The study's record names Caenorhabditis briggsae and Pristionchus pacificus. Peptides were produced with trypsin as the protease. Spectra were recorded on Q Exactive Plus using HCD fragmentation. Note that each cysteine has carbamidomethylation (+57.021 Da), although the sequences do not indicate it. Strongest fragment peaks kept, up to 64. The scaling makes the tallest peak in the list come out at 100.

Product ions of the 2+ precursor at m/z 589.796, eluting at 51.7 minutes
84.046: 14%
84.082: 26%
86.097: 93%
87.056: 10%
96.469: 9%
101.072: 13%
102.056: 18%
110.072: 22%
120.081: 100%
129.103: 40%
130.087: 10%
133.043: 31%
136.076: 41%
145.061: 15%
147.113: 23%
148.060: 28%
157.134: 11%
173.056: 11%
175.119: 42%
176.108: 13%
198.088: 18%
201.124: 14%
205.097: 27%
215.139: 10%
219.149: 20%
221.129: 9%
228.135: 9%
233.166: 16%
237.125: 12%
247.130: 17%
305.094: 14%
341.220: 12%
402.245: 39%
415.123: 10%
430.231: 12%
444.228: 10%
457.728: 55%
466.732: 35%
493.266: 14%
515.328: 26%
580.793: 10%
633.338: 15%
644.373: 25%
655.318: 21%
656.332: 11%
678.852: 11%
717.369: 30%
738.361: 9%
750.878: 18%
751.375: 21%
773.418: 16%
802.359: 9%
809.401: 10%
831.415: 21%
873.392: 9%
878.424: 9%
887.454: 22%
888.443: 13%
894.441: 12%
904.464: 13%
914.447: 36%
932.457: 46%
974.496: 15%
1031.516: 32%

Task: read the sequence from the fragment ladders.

Precursor m/z 589.796, charge 2+, neutral mass 1177.577 Da.

y ions in order from the C-terminus, measured from water plus a proton (19.018):
y1 175.119: +156.101 = R
y ion 402.245: +227.126 = a mass that would fit A + R, or L/I + N, or Q + V
y ion 515.328: +113.083 = L/I
y ion 644.373: +129.045 = E
y ion 773.418: +129.045 = E
y ion 887.454: +114.036 = N
y ion 974.496: +87.042 = S
y ion 1031.516: +57.020 = G
Interval from the last y ion to the full peptide (MH+): 147.07 = F

The steps fix FGSNEEL<gap 227.126>R, where a mass stands for residues that they leave open. Leu and Ile weigh the same, so both are written L.

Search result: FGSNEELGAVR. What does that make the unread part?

- GAV: calculated 227.127, observed 227.126
Whole peptide: calculated 1177.573 Da, measured 1177.577.

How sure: 0.99
Peaks accounted for:
- 175.119: y1 +R
- 402.245: y4 +GAV
- 515.328: y5 +L
- 644.373: y6 +E
- 773.418: y7 +E
- 887.454: y8 +N
- 444.228: y8^2
- 974.496: y9 +S
- 1031.516: y10 +G
- 205.097: b2 +FG
- 580.793: precursor-18^2
- 228.135: int(GAV)
- 341.220: int(LGAV)
- 84.046: imm. E-18
- 86.097: imm. L/I
- 87.056: imm. N
- 102.056: imm. E
- 120.081: imm. F